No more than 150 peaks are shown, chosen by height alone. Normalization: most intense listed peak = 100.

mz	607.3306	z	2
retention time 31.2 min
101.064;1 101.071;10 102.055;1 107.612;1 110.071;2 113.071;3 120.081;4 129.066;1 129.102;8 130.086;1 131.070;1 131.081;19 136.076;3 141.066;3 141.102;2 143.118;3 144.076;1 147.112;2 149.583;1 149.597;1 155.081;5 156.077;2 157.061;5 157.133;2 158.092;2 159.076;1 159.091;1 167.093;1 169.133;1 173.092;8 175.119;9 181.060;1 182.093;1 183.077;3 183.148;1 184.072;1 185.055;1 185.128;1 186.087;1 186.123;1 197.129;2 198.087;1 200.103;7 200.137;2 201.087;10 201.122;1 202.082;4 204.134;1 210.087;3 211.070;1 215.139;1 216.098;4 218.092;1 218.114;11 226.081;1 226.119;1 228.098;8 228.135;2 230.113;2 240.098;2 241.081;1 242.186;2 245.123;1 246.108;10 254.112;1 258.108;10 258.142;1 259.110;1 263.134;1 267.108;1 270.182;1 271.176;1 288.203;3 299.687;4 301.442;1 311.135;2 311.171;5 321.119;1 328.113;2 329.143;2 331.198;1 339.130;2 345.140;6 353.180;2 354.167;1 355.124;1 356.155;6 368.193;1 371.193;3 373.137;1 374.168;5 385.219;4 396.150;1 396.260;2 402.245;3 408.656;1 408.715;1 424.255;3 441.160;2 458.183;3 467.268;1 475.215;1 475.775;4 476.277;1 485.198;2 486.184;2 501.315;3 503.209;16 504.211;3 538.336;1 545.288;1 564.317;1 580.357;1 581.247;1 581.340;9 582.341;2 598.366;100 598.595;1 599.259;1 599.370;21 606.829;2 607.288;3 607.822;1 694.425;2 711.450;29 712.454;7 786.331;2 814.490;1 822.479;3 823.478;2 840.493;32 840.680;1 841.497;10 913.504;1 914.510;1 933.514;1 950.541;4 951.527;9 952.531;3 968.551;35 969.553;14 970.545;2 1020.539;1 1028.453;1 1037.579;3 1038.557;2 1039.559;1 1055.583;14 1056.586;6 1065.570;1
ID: [+57.0215]-TSQEIPVNIR (0.80)
Labelled peaks: 175.119: y1, 288.203: y2, 402.245: y3, 501.315: y4, 598.366: y5, 299.687: y5^2+, 711.450: y6, 840.493: y7, 968.551: y8, 1055.583: y9, 159.076: b1, 246.108: b2, 374.168: b3, 503.209: b4, 158.092: y1-NH3, 271.176: y2-NH3, 385.219: y3-NH3, 581.340: y5-NH3, 694.425: y6-NH3, 822.479: y7-H2O, 950.541: y8-H2O, 951.527: y8-NH3, 475.775: y8-H2O^2+, 1037.579: y9-H2O, 1038.557: y9-NH3, 228.098: b2-H2O, 356.155: b3-H2O, 485.198: b4-H2O, 486.184: b4-NH3, 131.081: a1, 218.114: a2, 475.215: a4, 169.133: int. PV-CO, 197.129: int. PV, 198.087: int. SQ-H2O, 200.137: int. NI-CO, 216.098: int. SQ, 228.135: int. NI, 230.113: int. QE-CO, 240.098: int. QE-H2O, 258.108: int. QE, 311.171: int. PVN, 345.140: int. SQE, 353.180: int. QEI-H2O, 371.193: int. QEI, 424.255: int. IPVN, 101.071: imm(Q), 102.055: imm(E), 259.110: int. QE isotope, 476.277: y8-H2O^2+ isotope, 504.211: b4 isotope, 582.341: y5-NH3 isotope, 599.370: y5 isotope, 712.454: y6 isotope, 823.478: y7-H2O isotope, 841.497: y7 isotope, 952.531: y8-NH3 isotope, 969.553: y8 isotope, 1039.559: y9-NH3 isotope, 1056.586: y9 isotope

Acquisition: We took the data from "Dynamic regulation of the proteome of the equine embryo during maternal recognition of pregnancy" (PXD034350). The biological source of the sample is Equus caballus. Recorded for this sample: material: embryo (conceptus). The digesting enzyme was trypsin. These are HCD spectra acquired on Q Exactive HF.